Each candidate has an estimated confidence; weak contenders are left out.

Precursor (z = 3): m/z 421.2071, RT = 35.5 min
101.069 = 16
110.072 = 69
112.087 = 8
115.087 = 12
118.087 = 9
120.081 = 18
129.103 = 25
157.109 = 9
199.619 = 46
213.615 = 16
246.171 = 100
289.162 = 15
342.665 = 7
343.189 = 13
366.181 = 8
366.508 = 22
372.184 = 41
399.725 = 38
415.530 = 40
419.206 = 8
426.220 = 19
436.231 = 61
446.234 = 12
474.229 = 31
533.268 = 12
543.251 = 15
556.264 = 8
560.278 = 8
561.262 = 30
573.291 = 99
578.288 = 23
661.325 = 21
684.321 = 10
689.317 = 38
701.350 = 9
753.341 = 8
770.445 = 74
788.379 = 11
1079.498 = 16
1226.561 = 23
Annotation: 436.231 y3; 573.291 y4; 701.350 y5; 788.379 y6; 343.189 b2; 474.229 b3; 561.262 b4; 689.317 b5; 419.206 y3-17; 556.264 y4-17; 684.321 y5-17; 342.665 y5-17^2; 543.251 b4-18; 1079.498 b8-17; 446.234 a3; 533.268 a4; 661.325 a5; 415.530 precursor-17^3; 110.072 imm H; 112.087 imm R-17; 120.081 imm F
Hits:
1) RWMSQHNRF | very high, 99%
Modifications: none
From protein: Platelet-activating factor acetylhydrolase IB subunit alpha2 (PAFAH1B2, P68402)
Location: 23-31
Neutral mass: 1260.599 Da
Residues the ladder does not order: R1-W2, N7-F9

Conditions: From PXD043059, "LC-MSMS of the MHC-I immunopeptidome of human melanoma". Organism(s): Homo sapiens. The experiment did not involve protease digestion of the sample. Spectrometer: orbitrap.